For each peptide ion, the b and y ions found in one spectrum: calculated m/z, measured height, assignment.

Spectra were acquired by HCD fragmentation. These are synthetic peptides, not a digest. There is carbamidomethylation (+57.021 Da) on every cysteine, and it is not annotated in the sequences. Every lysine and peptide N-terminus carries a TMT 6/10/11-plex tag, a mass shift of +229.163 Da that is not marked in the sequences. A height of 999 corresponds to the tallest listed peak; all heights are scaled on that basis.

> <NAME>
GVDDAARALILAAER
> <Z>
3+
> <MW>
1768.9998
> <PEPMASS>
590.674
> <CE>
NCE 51
175.119 : 999 [y1]; 304.162 : 70 [y2]; 375.199 : 70 [y3]; 386.260 : 60 [b2]; 446.236 : 140 [y4]; 457.748 : 160 [b7 2+]; 493.267 : 80 [b8 2+]; 501.287 : 330 [b3]; 549.809 : 150 [b9 2+]; 559.320 : 190 [y5]
577.854 : 50 [y11 2+]; 606.351 : 60 [b10 2+]; 616.314 : 669 [b4]; 662.893 : 20 [b11 2+]; 672.404 : 130 [y6]; 687.351 : 260 [b5]; 758.388 : 90 [b6]; 785.488 : 70 [y7]; 856.525 : 90 [y8]; 914.489 : 20 [b7]

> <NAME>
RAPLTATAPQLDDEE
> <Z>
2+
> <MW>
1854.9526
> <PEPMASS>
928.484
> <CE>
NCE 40
148.060 : 170 [y1]; 386.271 : 729 [b1]; 457.308 : 400 [b2]; 470.793 : 999 [b7 2+]; 506.311 : 809 [b8 2+]; 554.837 : 200 [b9 2+]; 618.867 : 490 [b10 2+]; 667.445 : 130 [b4]; 732.922 : 120 [b12 2+]; 768.493 : 150 [b5]
790.436 : 110 [b13 2+]; 839.530 : 200 [b6]; 845.352 : 120 [y7]; 940.578 : 549 [b7]; 1011.615 : 529 [b8]; 1236.726 : 160 [b10]

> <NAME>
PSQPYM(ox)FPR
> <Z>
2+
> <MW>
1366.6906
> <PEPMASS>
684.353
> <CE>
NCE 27
175.119 : 183 [y1]; 272.172 : 365 [y2]; 414.255 : 333 [b2]; 419.240 : 183 [y3]; 542.314 : 999 [b3]; 802.430 : 140 [b5]; 826.392 : 430 [y6]; 949.465 : 215 [b6]; 954.450 : 43 [y7]; 1041.482 : 86 [y8]
1096.533 : 247 [b7]

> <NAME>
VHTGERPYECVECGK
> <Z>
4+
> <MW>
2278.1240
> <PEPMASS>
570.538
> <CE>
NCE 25
217.152 : 20 [y2 2+]; 233.652 : 20 [b2 2+]; 284.176 : 20 [b3 2+]; 297.168 : 380 [y3 2+]; 329.239 : 10 [b1]; 361.689 : 90 [y4 2+]; 376.276 : 130 [y1]; 411.223 : 20 [y5 2+]; 433.297 : 799 [y2]; 433.561 : 20 [b9 3+]
455.259 : 20 [b6 2+]; 466.298 : 30 [b2]; 486.905 : 569 [b10 3+]; 519.928 : 130 [b11 3+]; 562.942 : 380 [b12 3+]; 585.317 : 20 [b8 2+]; 593.328 : 999 [y3]; 605.285 : 10 [y13 3+]; 616.285 : 30 [b13 3+]; 649.838 : 190 [b9 2+]
722.370 : 470 [y4]; 729.854 : 899 [b10 2+]; 779.388 : 799 [b11 2+]; 821.439 : 20 [y5]; 843.909 : 719 [b12 2+]; 856.900 : 10 [y12 2+]; 923.924 : 10 [b13 2+]

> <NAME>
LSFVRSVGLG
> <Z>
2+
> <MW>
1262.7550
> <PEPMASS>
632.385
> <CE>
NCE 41
189.123 : 140 [y2]; 246.145 : 40 [y3]; 343.254 : 320 [b1]; 416.766 : 350 [b5 2+]; 430.286 : 360 [b2]; 460.282 : 90 [b6 2+]; 509.816 : 50 [b7 2+]; 538.327 : 140 [b8 2+]; 577.355 : 999 [b3]; 588.346 : 150 [y6]
676.423 : 589 [b4]; 687.415 : 120 [y7]; 832.524 : 40 [b5]; 834.483 : 220 [y8]; 921.515 : 939 [y9]; 1075.646 : 40 [b8]

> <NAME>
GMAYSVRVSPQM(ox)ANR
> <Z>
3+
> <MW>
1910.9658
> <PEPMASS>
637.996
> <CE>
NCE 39
175.119 : 999 [y1]; 254.121 : 42 [y4 2+]; 287.192 : 128 [b1]; 289.162 : 138 [y2]; 360.199 : 234 [y3]; 366.677 : 74 [y6 2+]; 410.193 : 42 [y7 2+]; 418.232 : 191 [b2]; 489.269 : 584 [b3]; 497.771 : 595 [b7 2+]
547.305 : 128 [b8 2+]; 587.311 : 64 [y10 2+]; 590.821 : 627 [b9 2+]; 635.293 : 32 [y5]; 639.347 : 64 [b10 2+]; 652.333 : 521 [b4]; 703.377 : 733 [b11 2+]; 732.346 : 128 [y6]; 739.365 : 574 [b5]; 819.378 : 74 [y7]
838.433 : 468 [b6]; 869.434 : 53 [b14 2+]; 918.446 : 85 [y8]; 994.534 : 64 [b7]; 1180.635 : 53 [b9]

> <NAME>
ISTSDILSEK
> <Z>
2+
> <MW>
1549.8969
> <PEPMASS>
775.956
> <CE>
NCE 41
343.254 : 450 [b1]; 376.276 : 719 [y1]; 430.286 : 190 [b2]; 505.318 : 160 [y2]; 531.334 : 100 [b3]; 592.350 : 320 [y3]; 618.366 : 70 [b4]; 705.434 : 210 [y4]; 733.393 : 999 [b5]; 818.518 : 210 [y5]
846.477 : 200 [b6]; 933.545 : 50 [y6]; 959.561 : 110 [b7]; 1020.577 : 60 [y7]; 1046.593 : 60 [b8]; 1121.625 : 40 [y8]; 1175.636 : 40 [b9]; 1208.657 : 80 [y9]

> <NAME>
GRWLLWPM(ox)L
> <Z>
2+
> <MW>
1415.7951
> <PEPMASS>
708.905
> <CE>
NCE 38
132.102 : 20 [y1]; 279.137 : 290 [y2]; 287.192 : 20 [b1]; 371.732 : 160 [b4 2+]; 376.190 : 929 [y3]; 428.274 : 480 [b5 2+]; 443.293 : 170 [b2]; 521.313 : 999 [b6 2+]; 562.269 : 60 [y4]; 569.840 : 629 [b7 2+]
629.372 : 50 [b3]; 643.357 : 120 [b8 2+]; 742.456 : 170 [b4]; 855.540 : 500 [b5]; 1041.620 : 509 [b6]